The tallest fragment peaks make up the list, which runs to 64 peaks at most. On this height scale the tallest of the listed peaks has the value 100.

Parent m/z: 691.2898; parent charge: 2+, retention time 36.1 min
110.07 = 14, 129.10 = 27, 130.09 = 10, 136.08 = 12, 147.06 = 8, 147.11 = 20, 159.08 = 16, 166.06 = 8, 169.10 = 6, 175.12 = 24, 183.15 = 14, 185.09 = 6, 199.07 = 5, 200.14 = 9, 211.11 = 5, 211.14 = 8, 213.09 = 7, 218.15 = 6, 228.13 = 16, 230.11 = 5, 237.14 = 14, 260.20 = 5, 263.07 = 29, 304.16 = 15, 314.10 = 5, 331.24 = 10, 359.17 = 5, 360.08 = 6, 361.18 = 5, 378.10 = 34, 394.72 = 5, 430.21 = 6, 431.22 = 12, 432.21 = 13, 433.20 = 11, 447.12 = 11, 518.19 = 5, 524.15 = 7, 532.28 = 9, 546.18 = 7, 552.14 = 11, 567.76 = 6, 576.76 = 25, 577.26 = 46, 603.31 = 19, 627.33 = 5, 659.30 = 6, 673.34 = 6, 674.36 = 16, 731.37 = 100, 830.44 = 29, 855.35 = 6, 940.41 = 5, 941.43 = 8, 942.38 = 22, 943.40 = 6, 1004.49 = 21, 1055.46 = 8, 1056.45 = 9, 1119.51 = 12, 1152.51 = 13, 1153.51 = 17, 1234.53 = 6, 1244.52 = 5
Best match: M[+15.9949]DDC[+71.0371]VGAAVEER
Assignment confidence: 0.90
PTMs: oxidation on M1 and propionamide on C4; Monoisotopic mass: 1380.5650 Da; Error: +0.1 ppm; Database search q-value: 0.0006; From protein: Phosphoglycerate kinase (Esi_0070_0078, D8LS78); Location: 103-114; Organism: Ectocarpus siliculosus
Peak assignments: 175.12 y1; 199.07 b2-CH4SO; 228.13 int VGA; 263.07 b2; 304.16 y2; 314.10 b3-CH4SO; 360.08 b3-H2O; 378.10 b3; 433.20 y3; 524.15 a4; 532.28 y4; 552.14 b4; 603.31 y5; 731.37 y7; 830.44 y8; 1004.49 y9; 1119.51 y10; 1234.53 y11

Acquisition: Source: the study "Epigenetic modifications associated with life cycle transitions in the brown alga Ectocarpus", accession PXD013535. The sample under study is from Ectocarpus siliculosus. Sample details: strain: Ec32; material: histones from isolated nuclei; extract: acid-extracted histones, SDS-PAGE gel band, protease digest. Proteins were subjected to digestion with trypsin. Fragmentation was carried out by HCD, with Q Exactive HF-X as the instrument.